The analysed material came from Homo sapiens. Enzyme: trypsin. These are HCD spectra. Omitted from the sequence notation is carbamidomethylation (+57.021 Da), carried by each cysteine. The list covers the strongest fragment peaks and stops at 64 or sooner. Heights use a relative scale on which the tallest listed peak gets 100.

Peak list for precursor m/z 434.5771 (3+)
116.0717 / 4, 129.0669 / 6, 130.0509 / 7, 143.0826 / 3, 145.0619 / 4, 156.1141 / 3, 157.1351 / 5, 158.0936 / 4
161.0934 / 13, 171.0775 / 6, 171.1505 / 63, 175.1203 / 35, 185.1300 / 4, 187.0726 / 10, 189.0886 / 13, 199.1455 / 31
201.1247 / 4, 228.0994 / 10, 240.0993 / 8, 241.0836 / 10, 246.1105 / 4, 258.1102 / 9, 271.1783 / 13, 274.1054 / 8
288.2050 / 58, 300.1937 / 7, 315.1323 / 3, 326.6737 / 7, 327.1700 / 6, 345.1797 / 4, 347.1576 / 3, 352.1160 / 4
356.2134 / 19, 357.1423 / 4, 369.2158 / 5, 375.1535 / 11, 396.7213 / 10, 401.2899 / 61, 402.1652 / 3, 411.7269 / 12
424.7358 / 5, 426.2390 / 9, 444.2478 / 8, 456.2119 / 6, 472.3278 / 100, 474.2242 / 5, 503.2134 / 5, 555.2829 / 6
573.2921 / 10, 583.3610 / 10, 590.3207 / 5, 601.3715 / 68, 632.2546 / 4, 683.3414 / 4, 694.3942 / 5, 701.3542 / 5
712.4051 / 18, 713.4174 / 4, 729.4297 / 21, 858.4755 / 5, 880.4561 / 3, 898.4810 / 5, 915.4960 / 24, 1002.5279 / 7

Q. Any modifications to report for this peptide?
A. The answer is no.

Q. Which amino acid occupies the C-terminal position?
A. R, that is, arginine.

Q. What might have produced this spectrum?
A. VVTSGEQEAILR
Posterior probability: 99%
Runners-up: none

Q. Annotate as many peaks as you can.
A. 145.06: internal SG; 157.14: internal AI-CO; 158.09: y1-NH3; 161.09: internal TS-CO; 171.08: internal TS-H2O; 171.15: a2; 175.12: y1; 185.13: internal AI; 187.07: internal GE; 189.09: internal TS; 199.15: b2; 201.12: internal VT; 228.10: internal TSG-H2O; 240.10: internal EQ-H2O; 246.11: internal TSG; 258.11: internal EQ; 271.18: y2-NH3; 274.11: internal SGE; 288.21: y2; 300.19: b3; 315.13: internal GEQ; 345.18: internal VTSG; 356.21: y6-H2O(2+); 369.22: b4-H2O; 375.15: internal TSGE; 401.29: y3; 402.17: internal SGEQ; 426.24: b5-H2O; 444.25: b5; 472.33: y4; 555.28: b6-H2O; 573.29: b6; 583.36: y5-H2O; 601.37: y5; 683.34: b7-H2O; 701.35: b7; 712.41: y6-NH3; 729.43: y6; 858.48: y7; 915.50: y8; 1002.53: y9

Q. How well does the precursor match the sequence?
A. By calculation the m/z is 434.5735, which means an error of +8.3 ppm.

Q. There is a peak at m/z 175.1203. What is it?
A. The m/z 175.1203 peak is y1, meaning the last residue (R), charge 1+.